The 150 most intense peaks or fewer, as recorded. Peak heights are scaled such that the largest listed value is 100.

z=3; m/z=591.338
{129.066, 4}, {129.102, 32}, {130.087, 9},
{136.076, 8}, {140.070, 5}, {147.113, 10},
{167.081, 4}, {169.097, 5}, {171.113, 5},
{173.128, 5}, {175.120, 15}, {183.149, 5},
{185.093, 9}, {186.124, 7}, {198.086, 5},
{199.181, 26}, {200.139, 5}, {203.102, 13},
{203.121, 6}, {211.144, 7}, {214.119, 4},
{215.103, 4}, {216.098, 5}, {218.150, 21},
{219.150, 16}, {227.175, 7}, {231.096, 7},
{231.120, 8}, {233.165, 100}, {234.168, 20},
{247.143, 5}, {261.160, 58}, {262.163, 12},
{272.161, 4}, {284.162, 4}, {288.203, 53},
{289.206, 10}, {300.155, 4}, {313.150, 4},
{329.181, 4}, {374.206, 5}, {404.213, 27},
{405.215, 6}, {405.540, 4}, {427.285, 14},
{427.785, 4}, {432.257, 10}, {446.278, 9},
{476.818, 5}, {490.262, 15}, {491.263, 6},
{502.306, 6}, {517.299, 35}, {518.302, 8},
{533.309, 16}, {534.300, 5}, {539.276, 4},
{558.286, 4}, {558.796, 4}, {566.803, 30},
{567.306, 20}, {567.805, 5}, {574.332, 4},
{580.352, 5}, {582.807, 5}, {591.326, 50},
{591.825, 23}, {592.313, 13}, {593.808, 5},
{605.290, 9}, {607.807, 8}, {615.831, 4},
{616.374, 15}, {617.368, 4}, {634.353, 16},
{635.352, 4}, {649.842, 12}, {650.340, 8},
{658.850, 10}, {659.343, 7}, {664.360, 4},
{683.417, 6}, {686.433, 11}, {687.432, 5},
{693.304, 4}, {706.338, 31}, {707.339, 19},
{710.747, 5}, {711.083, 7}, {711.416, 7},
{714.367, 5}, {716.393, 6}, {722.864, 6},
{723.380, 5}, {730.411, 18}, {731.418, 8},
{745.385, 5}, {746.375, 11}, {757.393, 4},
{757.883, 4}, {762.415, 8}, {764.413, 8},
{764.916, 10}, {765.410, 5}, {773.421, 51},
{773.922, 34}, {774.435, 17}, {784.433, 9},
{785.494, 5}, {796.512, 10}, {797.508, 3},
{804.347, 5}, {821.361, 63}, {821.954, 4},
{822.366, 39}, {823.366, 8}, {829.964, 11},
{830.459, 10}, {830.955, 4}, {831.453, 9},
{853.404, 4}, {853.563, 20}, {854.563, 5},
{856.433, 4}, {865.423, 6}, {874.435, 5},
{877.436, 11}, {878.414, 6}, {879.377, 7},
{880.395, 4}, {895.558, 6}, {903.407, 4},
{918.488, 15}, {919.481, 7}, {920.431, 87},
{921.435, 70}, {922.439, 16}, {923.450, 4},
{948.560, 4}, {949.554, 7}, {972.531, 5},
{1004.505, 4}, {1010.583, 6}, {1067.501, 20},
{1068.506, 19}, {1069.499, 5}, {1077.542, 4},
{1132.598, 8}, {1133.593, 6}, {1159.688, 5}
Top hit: IINSRVLVDQTTGLSR
P(correct): 99%
Elemental formula: C75H134N24O25
Share of listed intensity explained: 16%
Bond coverage: 11 of 15
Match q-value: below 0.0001
From protein: ELAV-like protein 1 (Elavl1, P70372)
Species: Mus musculus
Assigned peaks: 175.120 y1 | 432.257 y4 | 533.309 y5 | 634.353 y6 | 762.415 y7 | 877.436 y8 | 716.393 y13^2 | 773.421 y14^2 | 829.964 y15^2 | 227.175 b2 | 683.417 b6 | 796.512 b7 | 895.558 b8 | 1010.583 b9 | 745.385 y7-NH3 | 664.360 y12-NH3^2 | 764.413 y14-H2O^2 | 764.916 y14-NH3^2 | 284.162 b5-NH3^2 | 199.181 a2 | 635.352 y6 isotope | 773.922 y14^2 isotope | 797.508 b7 isotope | 830.459 y15^2 isotope | 830.955 y15^2 2nd isotope

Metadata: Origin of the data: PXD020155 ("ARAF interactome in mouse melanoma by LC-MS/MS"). The origin of the sample is Mus musculus. Experimental condition: strain: NRAS-mutated mouse melanoma cells; material: cultured melanoma cells; medium: HAM F-12 with 10% fetal bovine serum; extract: anti-ARAF immunoprecipitation, on-bead tryptic digest. Protein cleavage by trypsin. The peptide ions were fragmented by HCD; the mass spectrometer was Q Exactive HF-X.